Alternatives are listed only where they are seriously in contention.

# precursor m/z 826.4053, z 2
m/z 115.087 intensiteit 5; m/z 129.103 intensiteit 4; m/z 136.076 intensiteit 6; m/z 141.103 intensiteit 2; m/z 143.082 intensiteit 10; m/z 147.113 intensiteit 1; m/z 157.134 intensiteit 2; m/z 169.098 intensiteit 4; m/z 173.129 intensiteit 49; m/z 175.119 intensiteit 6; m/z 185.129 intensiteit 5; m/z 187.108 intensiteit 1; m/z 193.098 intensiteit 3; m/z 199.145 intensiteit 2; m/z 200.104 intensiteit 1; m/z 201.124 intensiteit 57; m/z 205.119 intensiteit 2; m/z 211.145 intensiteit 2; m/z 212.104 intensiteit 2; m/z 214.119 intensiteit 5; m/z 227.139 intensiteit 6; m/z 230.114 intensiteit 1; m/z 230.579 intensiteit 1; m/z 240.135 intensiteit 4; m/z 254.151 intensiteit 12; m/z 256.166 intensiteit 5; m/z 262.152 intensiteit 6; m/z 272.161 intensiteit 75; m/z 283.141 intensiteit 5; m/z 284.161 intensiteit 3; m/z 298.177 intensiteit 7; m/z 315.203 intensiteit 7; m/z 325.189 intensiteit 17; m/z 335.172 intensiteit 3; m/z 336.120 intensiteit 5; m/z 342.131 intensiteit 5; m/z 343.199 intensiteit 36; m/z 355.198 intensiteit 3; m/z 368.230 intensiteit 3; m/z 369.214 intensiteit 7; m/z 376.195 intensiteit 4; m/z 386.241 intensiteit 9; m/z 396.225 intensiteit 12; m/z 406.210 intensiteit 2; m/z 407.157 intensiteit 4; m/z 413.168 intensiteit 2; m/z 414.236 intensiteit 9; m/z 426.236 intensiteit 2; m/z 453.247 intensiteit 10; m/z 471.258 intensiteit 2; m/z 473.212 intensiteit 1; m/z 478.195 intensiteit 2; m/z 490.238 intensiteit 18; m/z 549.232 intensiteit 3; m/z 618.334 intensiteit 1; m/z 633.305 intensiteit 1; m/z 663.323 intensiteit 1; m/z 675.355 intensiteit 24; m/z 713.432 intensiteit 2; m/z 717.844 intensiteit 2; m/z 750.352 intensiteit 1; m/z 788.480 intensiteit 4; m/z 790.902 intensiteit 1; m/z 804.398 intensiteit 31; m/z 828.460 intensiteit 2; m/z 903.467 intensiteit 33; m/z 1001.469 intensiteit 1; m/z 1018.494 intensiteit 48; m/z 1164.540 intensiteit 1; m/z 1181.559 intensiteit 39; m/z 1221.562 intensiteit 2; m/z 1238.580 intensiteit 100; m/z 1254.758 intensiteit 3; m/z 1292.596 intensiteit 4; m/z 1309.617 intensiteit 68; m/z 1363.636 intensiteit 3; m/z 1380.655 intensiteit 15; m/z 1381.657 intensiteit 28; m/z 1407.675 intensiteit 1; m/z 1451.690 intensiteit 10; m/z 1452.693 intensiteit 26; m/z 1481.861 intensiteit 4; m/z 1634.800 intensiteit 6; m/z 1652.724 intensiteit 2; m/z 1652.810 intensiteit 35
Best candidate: SLAAAGYDVEK[+57.0215]NNSR
Match confidence: 60%
Runners-up: SLAAAGYDVE[+57.0215]KNNSR, 10%
Labelled peaks for the leading candidate: 115.087 -> int AA-CO, 136.076 -> Imm-Y, 143.082 -> int AA, 157.134 -> int LA-CO, 173.129 -> a2, 175.119 -> y1, 185.129 -> int LA, 200.104 -> int AAG, 201.124 -> b2, 214.119 -> int AAA, 254.151 -> b3-H2O, 256.166 -> int LAA, 262.152 -> y2, 272.161 -> b3, 315.203 -> a4, 325.189 -> b4-H2O, 336.120 -> int GYD, 343.199 -> b4, 376.195 -> y3, 386.241 -> a5, 396.225 -> b5-H2O, 407.157 -> int AGYD, 414.236 -> b5, 453.247 -> b6-H2O, 471.258 -> b6, 473.212 -> y4-NH3, 490.238 -> y4, 675.355 -> y5, 804.398 -> y6, 903.467 -> y7, 1001.469 -> y8-NH3, 1018.494 -> y8, 1164.540 -> y9-NH3, 1181.559 -> y9, 1221.562 -> y10-NH3, 1238.580 -> y10, 1292.596 -> y11-NH3, 1309.617 -> y11, 1363.636 -> y12-NH3, 1380.655 -> y12, 1451.690 -> y13

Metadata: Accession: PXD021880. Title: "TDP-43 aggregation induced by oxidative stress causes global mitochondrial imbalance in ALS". The sample was sourced from Mus musculus. Digested with trypsin. What were the spectra measured on? Q Exactive HF. Fragment m/z values are singly charged equivalents where a charge could be assigned, and as recorded otherwise.